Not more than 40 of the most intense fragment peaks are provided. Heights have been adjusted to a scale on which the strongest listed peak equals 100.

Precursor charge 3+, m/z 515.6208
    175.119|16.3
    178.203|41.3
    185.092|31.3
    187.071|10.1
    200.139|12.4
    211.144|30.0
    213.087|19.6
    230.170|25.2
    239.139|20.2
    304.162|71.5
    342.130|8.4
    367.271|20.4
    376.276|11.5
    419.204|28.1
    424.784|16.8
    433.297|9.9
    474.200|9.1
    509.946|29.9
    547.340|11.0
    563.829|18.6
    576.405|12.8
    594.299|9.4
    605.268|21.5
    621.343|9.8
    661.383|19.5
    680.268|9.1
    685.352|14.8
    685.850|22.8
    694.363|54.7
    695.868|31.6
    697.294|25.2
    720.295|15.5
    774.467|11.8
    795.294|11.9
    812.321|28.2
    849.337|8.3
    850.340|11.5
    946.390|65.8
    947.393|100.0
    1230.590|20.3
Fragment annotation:
m/z 376.276: y1 +K[TMT6plex]
m/z 367.271: y2^2+ +K[TMT6plex]
m/z 424.784: y3^2+ +D
m/z 563.829: y5^2+ +YD
m/z 621.343: y6^2+ +D
m/z 419.204: b3 +RFD
m/z 697.294: b5 +YD
m/z 812.321: b6 +D
m/z 680.268: b5-NH3
m/z 795.294: b6-NH3
m/z 509.946: parent-NH3^3+
m/z 230.170: cleaved tag
Peptide call: RFDYDDK[TMT6plex]K[TMT6plex]
Est. probability: 0.99
Calculated mass: 1543.8400 Da
Bond coverage: 5 of 7
Protein: Cytochrome P450 2E1 (Cyp2e1, Q05421)
Residues: 188-195
Taxon: Mus musculus
Precursor neutral mass: 1543.841 Da
Residues whose order the peaks leave open: R1-F2, Y4-D5

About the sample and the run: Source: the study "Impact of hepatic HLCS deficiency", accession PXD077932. Sample from Mus musculus. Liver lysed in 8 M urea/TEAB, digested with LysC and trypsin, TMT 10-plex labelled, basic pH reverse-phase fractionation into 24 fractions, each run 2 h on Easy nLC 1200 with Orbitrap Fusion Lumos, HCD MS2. The sample: run type: fraction series; material: liver; genotype: Hlcs floxed; time: 24 h fasted; tmt mix: eGFP-injected control and iCre-injected Hlcs liver knockout; fraction: 16. Cleaved with trypsin. MS2 spectra: HCD, acquired on Orbitrap Fusion Lumos.